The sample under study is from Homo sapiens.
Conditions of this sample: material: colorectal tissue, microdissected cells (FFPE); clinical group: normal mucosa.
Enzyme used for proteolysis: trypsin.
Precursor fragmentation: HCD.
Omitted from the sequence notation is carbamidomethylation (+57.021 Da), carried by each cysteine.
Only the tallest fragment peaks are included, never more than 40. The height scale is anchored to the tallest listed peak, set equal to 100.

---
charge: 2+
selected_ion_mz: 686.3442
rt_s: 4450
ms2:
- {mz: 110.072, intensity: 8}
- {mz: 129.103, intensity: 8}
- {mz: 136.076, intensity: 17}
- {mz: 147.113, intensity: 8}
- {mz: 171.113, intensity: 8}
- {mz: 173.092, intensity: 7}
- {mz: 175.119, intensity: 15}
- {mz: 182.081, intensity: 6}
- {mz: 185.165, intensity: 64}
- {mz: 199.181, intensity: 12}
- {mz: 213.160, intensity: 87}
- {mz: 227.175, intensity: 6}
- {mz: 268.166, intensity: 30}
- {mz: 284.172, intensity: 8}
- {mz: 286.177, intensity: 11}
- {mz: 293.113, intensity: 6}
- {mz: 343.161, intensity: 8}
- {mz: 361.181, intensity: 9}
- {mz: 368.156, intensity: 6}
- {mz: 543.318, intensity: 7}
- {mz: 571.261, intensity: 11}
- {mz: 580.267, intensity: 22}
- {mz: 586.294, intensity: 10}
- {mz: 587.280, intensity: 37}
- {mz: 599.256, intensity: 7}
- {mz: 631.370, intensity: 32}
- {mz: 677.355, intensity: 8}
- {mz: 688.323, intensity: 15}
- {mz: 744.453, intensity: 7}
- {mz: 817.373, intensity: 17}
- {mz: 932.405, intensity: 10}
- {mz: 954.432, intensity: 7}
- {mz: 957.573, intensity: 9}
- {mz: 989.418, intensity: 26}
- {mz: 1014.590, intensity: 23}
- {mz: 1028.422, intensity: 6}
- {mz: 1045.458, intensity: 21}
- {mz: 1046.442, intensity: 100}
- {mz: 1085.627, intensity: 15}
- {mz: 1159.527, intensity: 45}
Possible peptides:
- VLIGGDETPEGQ[Deamidated]R	99%
Mods: deamidation on Q12
Chemical formula: C57H94N16O23
Theoretical neutral mass: 1370.6678 Da
Mass error: +4.4 ppm
Intensity explained: 66%
From protein: UDP-glucose 6-dehydrogenase (UGDH, O60701)
Protein's organism: Homo sapiens
Precursor neutral mass: 1370.674 Da
Assignments: IG internal at 171.113, y1 at 175.119, a2 at 185.165, LI-CO internal at 199.181, b2 at 213.160, LI internal at 227.175, IGGD internal at 343.161, y3 at 361.181, y11-H2O²⁺ at 571.261, y11²⁺ at 580.267, y5 at 587.280, y6 at 688.323, y7 at 817.373, y8 at 932.405, y9 at 989.418, y10-H2O at 1028.422, y10 at 1046.442, y11 at 1159.527